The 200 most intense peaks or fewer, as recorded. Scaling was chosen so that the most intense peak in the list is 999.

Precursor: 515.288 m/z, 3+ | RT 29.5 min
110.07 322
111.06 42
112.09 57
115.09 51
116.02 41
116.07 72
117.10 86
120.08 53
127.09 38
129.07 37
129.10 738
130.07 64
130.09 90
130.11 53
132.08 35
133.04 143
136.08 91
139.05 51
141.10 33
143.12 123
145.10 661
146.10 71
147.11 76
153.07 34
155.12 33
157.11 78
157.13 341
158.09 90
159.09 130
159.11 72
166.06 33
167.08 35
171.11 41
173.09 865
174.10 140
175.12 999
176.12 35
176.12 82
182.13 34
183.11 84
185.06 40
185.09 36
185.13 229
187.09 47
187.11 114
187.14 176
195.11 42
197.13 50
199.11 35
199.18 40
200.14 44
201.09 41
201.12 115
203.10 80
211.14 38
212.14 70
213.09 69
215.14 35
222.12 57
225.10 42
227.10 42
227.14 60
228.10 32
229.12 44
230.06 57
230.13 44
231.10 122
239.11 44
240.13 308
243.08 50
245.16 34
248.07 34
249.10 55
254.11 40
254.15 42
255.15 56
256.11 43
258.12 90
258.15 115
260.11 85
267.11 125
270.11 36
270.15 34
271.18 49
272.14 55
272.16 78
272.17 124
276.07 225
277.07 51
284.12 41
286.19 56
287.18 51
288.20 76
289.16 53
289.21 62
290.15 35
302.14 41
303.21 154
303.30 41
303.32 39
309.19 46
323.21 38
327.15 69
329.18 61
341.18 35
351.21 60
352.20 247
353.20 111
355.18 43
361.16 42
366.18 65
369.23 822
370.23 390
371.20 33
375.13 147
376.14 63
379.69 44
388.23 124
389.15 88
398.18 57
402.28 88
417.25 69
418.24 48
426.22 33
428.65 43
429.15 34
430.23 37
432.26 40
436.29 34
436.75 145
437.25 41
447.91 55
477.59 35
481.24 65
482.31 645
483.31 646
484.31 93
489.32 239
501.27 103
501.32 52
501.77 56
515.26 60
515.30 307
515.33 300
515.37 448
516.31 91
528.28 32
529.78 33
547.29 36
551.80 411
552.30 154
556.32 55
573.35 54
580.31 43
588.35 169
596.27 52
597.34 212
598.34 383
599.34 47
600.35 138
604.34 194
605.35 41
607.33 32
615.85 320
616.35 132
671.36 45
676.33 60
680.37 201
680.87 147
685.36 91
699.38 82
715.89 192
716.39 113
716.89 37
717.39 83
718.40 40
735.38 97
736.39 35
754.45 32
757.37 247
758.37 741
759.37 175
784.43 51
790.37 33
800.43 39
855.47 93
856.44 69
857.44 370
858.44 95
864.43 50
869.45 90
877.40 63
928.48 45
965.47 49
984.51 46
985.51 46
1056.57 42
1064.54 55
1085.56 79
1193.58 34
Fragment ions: y1 (175.12), y9²⁺ (551.80), a2 (157.13), y10²⁺ (615.85), b2 (185.13), y11²⁺ (680.37), y12²⁺ (715.89), y9²⁺ isotope (552.30), y11²⁺ isotope (680.87), y7²⁺ (436.75), y10²⁺ isotope (616.35), y12²⁺ isotope (716.39), y8²⁺ (501.27), y7-NH3 (855.47), y1-NH3 (158.09), y1 isotope (176.12), y9-NH3 (1085.56), b5²⁺ (272.16), y1-H2O (157.11), y3 (417.25), int(AEK) (329.18), imm(R-NH3) (112.09), y8²⁺ isotope (501.77), y4-NH3 (556.32), y4 (573.35), y4²⁺ (287.18), y6-NH3 (784.43), y8-NH3 isotope (985.51), y8-NH3 (984.51), y11-H2O²⁺ (671.36), int(TEA) (302.14), int(TEA-H2O) (284.12), y7²⁺ isotope (437.25), int(AEKT) (430.23), y12²⁺ 2nd isotope (716.89), y12³⁺ (477.59), y10-NH3²⁺ (607.33), int(ERLE) (528.28)
Top candidate: LAEKTEAVERLER
Confidence: very strong
Close rivals: none
Elemental formula: C65H114N20O23; Theoretical neutral mass: 1542.8366 Da; Explained intensity: 21%; Bond coverage: 9 of 12; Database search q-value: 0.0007; Protein match: Myosin-14 (Myh14, Q6URW6); Species: Mus musculus; Residues whose order the peaks leave open: A7-E9, L11-E12
Another precursor seems to contribute: TAVC[+57.0215]DIPPR, 2+, precursor 514.77. Ions: b2 (173.09), y2 (272.17), y3 (369.23), y4 (482.31), y5 (597.34), y6 (757.37), y7 (856.44)

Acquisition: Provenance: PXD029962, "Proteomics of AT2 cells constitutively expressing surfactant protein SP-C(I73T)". This sample is of Mus musculus origin. Sample details: strain: C57BL/6J; material: isolated lung alveolar type 2 cells; genotype: wild type (WT/CreERT). Protease: trypsin. Instrument = Q Exactive HF; fragmentation = HCD.